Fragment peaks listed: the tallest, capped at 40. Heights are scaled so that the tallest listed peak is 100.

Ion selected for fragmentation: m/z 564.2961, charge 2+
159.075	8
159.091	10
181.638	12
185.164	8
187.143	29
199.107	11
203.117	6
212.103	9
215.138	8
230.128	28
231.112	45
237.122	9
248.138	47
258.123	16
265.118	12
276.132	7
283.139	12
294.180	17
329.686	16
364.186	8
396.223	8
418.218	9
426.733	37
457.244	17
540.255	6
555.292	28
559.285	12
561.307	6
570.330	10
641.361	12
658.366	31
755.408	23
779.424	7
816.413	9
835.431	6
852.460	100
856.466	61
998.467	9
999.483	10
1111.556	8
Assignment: QFPNALYFK
Reliability: near certain
Competing matches: none in contention
Modifications: none | Elemental formula: C56H78N12O13 | Calculated mass: 1126.5811 Da | Explained intensity: 52% | Backbone bonds with an ion: 6 of 8 | Organism: Saccharomyces cerevisiae | Residues the ladder does not order: Q1-F2, F8-K9
Ion assignments:
159.075	8 = ?
159.091	10 = ?
181.638	12 = ?
185.164	8 = ?
187.143	29 = ?
199.107	11 = ?
203.117	6 = ?
212.103	9 = int(PN)
215.138	8 = ?
230.128	28 = ?
231.112	45 = ?
237.122	9 = ?
248.138	47 = a2
258.123	16 = b2-H2O
265.118	12 = ?
276.132	7 = b2
283.139	12 = int(PNA)
294.180	17 = y2
329.686	16 = ?
364.186	8 = ?
396.223	8 = int(PNAL)
418.218	9 = y7-NH3(2+)
426.733	37 = y7(2+)
457.244	17 = y3
540.255	6 = b5-H2O
555.292	28 = parent-H2O(2+)
559.285	12 = int(PNALY)
561.307	6 = ?
570.330	10 = y4
641.361	12 = y5
658.366	31 = ?
755.408	23 = y6
779.424	7 = ?
816.413	9 = ?
835.431	6 = y7-NH3
852.460	100 = y7
856.466	61 = ?
998.467	9 = ?
999.483	10 = ?
1111.556	8 = ?

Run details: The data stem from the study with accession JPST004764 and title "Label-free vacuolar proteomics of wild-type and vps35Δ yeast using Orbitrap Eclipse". Sample organism: Saccharomyces cerevisiae. Sample details: strain: BY4741; material: isolated vacuoles; genotype: vps35 deletion; time: stationary phase. Digestion was done with trypsin. MS2 spectra: HCD, acquired on Orbitrap Eclipse.